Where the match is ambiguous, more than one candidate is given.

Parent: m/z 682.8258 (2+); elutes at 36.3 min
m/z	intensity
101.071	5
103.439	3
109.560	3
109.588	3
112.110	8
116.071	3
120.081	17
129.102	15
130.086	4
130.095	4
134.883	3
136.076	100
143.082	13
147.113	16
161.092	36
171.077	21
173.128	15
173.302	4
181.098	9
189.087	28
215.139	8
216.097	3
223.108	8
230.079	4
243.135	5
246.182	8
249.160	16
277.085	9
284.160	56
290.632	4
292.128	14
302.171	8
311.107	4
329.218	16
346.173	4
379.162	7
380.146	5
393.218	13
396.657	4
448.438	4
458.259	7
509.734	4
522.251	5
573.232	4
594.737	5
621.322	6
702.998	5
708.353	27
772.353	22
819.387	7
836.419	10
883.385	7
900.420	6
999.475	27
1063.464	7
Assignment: TSLYQSYEM[+15.9949]VK
Confidence: 0.99
Modified residues: oxidation on M9
Elemental formula: C60H93N13O21S
Monoisotopic mass: 1363.6330 Da
Mass error: +3.0 ppm
Explained intensity: 74%
Bonds covered: 8 of 10
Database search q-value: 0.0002
Observed mass: 1363.637 Da
Order not shown by the fragments: T1-S2, S6-Y7
Labelled peaks: 147.113 (y1+), 246.182 (y2+), 393.218 (y3+), 522.251 (y4+), 772.353 (y6+), 900.420 (y7+), 1063.464 (y8+), 189.087 (b2+), 302.171 (b3+), 129.102 (y1-H2O+), 130.086 (y1-NH3+), 329.218 (y3-CH4SO+), 458.259 (y4-CH4SO+), 621.322 (y5-CH4SO+), 708.353 (y6-CH4SO+), 836.419 (y7-CH4SO+), 883.385 (y7-NH3+), 999.475 (y8-CH4SO+), 171.077 (b2-H2O+), 284.160 (b3-H2O+), 161.092 (a2+), 216.097 (QS internal), 277.085 (EM[+15.9949] internal), 292.128 (YQ internal), 379.162 (YQS internal), 380.146 (SYE internal), 101.071 (Q immonium), 136.076 (Y immonium)

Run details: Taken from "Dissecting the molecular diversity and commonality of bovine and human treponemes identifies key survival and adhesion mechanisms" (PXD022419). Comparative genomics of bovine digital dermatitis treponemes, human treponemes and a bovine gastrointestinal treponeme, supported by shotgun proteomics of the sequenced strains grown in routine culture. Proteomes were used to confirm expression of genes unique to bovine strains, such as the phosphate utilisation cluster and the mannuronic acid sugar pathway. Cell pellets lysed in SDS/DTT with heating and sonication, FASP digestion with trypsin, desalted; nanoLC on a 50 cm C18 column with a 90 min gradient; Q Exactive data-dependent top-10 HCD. The sample: organism: Treponema pedis; material: cell pellet. Proteins were cut into peptides with trypsin. Spectrometer: Q Exactive.